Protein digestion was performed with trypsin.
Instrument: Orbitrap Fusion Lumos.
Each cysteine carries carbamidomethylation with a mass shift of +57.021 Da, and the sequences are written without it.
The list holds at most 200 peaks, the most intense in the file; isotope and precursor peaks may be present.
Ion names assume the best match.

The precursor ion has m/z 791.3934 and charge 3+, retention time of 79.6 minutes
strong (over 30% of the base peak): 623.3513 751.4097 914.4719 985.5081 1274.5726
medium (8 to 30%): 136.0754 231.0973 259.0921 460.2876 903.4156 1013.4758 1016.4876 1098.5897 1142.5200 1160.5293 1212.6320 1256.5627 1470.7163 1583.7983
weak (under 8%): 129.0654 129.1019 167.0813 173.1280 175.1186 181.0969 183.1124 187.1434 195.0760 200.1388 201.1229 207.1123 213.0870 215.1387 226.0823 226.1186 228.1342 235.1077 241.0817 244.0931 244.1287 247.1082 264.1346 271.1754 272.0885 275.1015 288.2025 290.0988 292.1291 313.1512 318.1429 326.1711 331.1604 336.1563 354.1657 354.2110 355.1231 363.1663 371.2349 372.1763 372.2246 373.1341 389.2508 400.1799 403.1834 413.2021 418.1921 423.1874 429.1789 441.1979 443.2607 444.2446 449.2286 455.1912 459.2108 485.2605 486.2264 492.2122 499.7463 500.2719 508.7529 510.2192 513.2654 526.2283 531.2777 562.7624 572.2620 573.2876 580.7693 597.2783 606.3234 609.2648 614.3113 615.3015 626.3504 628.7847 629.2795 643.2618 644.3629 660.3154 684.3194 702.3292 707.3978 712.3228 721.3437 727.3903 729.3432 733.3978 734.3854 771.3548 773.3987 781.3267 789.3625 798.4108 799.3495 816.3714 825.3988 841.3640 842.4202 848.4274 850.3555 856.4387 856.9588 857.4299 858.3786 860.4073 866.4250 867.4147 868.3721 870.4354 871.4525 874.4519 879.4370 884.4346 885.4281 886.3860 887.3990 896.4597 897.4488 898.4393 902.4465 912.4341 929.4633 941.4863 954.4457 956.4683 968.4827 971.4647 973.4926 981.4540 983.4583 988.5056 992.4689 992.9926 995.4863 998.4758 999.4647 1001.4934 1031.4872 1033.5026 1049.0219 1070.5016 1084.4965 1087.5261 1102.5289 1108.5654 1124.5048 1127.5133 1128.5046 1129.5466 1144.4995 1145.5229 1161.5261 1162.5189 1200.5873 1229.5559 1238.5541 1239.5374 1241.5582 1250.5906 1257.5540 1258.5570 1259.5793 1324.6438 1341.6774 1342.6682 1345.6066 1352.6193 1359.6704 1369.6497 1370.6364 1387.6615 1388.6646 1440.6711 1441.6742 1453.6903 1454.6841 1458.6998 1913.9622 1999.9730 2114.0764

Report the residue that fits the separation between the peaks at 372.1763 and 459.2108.
Gap 87.0345: serine (S), residue mass 87.0320.

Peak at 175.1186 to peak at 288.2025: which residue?
Subtraction gives 113.0839, which matches the residue mass of leucine or isoleucine (L/I) (113.0841).

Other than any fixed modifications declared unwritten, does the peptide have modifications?
No reportable modification.

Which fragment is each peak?
y1 +R (175.1186), y2 +I (288.2025), y3 +T (389.2508), y4 +A (460.2876), y5 +Y (623.3513), y6 +Q (751.4097), y7 +Y (914.4719), y8 +A (985.5081), y9 +I (1098.5897), y10 +N (1212.6320), y11 +E (1341.6774), y12 +E (1470.7163), y13 +L (1583.7983), y16 +SDK (1913.9622), y18 +LS (2114.0764), b2 +EE (259.0921), b3 +L (372.1763), b4 +S (459.2108), b7 +SDK (789.3625), b8 +L (902.4465), b9 +E (1031.4872), b10 +E (1160.5293), b10 2+ (580.7693), b11 +N (1274.5726), b12 +I (1387.6615), b13 +A (1458.6998), b17 2+ (992.4689), y2-NH3 (271.1754), y3-NH3 (372.2246), y4-NH3 (443.2607), y5-NH3 (606.3234), y6-H2O (733.3978), y6-NH3 (734.3854), y7-H2O (896.4597), y7-NH3 (897.4488), y7-NH3 2+ (449.2286), y8-NH3 (968.4827), y11-NH3 (1324.6438), y12-NH3 (1453.6903), y18-NH3 2+ (1049.0219), b2-H2O (241.0817), b3-H2O (354.1657), b4-H2O (441.1979), b6-H2O (643.2618), b7-H2O (771.3548), b8-H2O (884.4346), b9-H2O (1013.4758), b10-H2O (1142.5200), b11-H2O (1256.5627), b11-H2O 2+ (628.7847), b11-NH3 2+ (629.2795), b12-H2O (1369.6497), b12-NH3 (1370.6364), b13-H2O (1440.6711), b13-NH3 2+ (721.3437), b17-H2O 2+ (983.4583), a2 (231.0973), a8 (874.4519), a12 (1359.6704), internal-LS-CO (173.1280), internal-LS-H2O (183.1124), internal-TI-CO (187.1434), internal-NI-CO (200.1388), internal-LS (201.1229), internal-AY-CO (207.1123), internal-TI (215.1387), internal-EN-H2O (226.0823), internal-NI (228.1342), internal-AY (235.1077), internal-EN (244.0931), internal-DK (244.1287), internal-YQ-CO (264.1346), internal-SSD-H2O (272.0885), internal-SSD (290.0988), internal-YQ (292.1291), internal-SDK-H2O (313.1512), internal-YAT-H2O (318.1429), internal-SDK (331.1604), internal-YAT (336.1563), internal-EEN-H2O (355.1231), internal-AYQ (363.1663), internal-EEN (373.1341), internal-LSSD (403.1834), internal-SSDK (418.1921), internal-SDKL (444.2446), internal-YQY (455.1912), internal-KLEE (500.2719), internal-AYQY (526.2283), Imm-Y (136.0754), b10 isotope (1161.5261), b12 isotope (1388.6646), b13-H2O isotope (1441.6742), y12-NH3 isotope (1454.6841)

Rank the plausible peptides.
EELSSDKLEENIAYQYATIR
ID confidence: confident, 99%

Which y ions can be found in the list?
y1, y2, y3, y4, y5, y6, y7, y8, y9, y10, y11, y12, y13, y16 and y18.

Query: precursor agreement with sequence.
The error is +1.7 ppm, given a calculated m/z of 791.3921.